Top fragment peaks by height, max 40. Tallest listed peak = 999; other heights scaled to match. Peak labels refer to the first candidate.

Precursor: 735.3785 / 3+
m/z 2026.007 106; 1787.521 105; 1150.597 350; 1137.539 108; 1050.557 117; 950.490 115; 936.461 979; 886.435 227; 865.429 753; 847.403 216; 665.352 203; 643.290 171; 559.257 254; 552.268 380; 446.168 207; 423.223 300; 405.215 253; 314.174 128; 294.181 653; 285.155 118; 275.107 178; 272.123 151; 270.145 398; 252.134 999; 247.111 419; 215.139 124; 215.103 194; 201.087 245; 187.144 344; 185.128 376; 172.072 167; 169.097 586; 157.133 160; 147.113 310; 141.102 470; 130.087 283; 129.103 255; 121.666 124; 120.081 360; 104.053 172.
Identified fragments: 147.113 = y1 +K | 294.181 = y2 +F | 423.223 = y3 +E | 552.268 = y4 +E | 665.352 = y5 +L | 865.429 = y7 +EA | 936.461 = y8 +A | 1150.597 = y10 +TL | 275.107 = b2 +ME[+14.0157] | 446.168 = b4 +NG | 559.257 = b5 +I | 886.435 = b8 +VDL | 129.103 = y1-H2O | 130.087 = y1-NH3 | 405.215 = y3-H2O | 247.111 = a2 | 141.102 = internal PA-CO | 157.133 = internal LA-CO | 169.097 = internal PA | 172.072 = internal NG | 185.128 = internal LA | 187.144 = internal TL-CO | 201.087 = internal AE | 215.103 = internal VD | 215.139 = internal TL | 252.134 = internal PAT-H2O | 270.145 = internal PAT | 272.123 = internal AEA | 285.155 = internal NGI | 104.053 = Imm-M | 120.081 = Imm-F
Candidate: ME[+14.0157]NGIVDLPATLAEALEEFK
ID confidence: probable
Calculated monoisotopic mass: 2203.1082 Da; Share of listed intensity explained: 90%; Backbone bonds with an ion: 12 of 19; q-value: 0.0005; Protein: Glutamine synthetase (glnA, P12425); Protein's organism: Bacillus subtilis; Order taken from the database: M1-E2, N3-G4, V6-L8, P9-A10, T11-L12, E14-A15

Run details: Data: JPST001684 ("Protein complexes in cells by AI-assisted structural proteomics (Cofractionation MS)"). The sample was obtained from Bacillus subtilis subsp. subtilis str. 168. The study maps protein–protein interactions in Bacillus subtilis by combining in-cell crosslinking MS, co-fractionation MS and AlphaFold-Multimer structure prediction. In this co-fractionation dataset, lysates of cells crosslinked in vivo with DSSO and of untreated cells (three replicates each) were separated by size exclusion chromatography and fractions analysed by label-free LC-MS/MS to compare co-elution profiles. Sample conditions: strain: 168. Enzyme used for proteolysis: trypsin. Mass spectrometer: Q Exactive.